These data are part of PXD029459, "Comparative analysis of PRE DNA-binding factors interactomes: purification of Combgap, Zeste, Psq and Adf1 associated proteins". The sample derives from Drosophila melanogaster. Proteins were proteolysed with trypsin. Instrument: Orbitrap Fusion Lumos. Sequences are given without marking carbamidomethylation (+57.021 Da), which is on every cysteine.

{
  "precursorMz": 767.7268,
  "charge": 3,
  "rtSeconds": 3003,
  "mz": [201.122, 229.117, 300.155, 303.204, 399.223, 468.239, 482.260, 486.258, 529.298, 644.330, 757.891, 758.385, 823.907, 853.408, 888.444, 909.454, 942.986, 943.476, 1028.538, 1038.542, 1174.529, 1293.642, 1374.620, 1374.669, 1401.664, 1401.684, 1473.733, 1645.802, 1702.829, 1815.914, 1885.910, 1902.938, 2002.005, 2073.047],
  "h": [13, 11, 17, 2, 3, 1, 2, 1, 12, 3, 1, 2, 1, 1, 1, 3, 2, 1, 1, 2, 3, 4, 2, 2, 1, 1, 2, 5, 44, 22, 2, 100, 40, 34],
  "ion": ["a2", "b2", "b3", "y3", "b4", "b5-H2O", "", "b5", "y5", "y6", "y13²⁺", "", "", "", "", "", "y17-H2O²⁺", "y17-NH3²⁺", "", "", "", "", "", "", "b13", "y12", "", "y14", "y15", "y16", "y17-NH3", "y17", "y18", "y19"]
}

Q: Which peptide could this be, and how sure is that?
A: DLAVSLGMLDEEQKKDPEVGK
How sure: confident, 99%